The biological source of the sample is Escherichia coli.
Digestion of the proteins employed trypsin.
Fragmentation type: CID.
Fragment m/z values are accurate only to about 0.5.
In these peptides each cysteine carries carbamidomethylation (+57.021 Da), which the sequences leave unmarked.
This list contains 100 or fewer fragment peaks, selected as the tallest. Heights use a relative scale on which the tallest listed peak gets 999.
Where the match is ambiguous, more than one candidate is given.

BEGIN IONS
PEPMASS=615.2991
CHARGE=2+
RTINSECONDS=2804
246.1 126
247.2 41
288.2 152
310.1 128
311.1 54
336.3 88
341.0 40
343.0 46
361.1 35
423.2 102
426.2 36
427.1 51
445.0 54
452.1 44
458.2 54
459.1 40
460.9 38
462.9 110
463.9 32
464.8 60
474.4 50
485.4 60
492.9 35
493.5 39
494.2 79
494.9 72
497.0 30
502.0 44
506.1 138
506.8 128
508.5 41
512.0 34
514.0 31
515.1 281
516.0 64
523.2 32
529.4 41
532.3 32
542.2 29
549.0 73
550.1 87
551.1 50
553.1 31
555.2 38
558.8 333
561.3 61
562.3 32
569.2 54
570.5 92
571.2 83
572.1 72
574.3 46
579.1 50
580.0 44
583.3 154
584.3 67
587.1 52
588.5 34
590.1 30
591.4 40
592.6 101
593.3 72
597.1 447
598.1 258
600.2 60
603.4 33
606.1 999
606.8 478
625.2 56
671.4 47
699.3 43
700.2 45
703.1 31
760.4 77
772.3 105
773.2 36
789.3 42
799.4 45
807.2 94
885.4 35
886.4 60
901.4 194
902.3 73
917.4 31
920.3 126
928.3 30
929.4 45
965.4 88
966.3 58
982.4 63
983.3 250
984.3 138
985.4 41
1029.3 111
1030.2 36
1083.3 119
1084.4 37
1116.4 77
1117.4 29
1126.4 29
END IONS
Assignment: ISQEM(+15.99)MALYK - 0.85 / ISQEMM(+15.99)ALYK - 0.10
The doubt is over which residue is modified.
Modified residues: oxidation on M5
Mass error: +0.4 ppm
Matched intensity: 35%
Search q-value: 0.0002
Measured neutral mass: 1228.584 Da
Fragment assignments (best match): y2 (310.1), y3 (423.2), y4 (494.2), y5 (625.2), y6 (772.3), y7 (901.4), y8 (1029.3), y8²⁺ (515.1), y9 (1116.4), y9²⁺ (558.8), b4 (458.2), b7 (807.2), b8 (920.3), b9 (1083.3), b5-H2O (587.1), b7-H2O (789.3), precursor-H2O²⁺ (606.1), y6+i (773.2), y8+i (1030.2), b9+i (1084.4), y9+i (1117.4)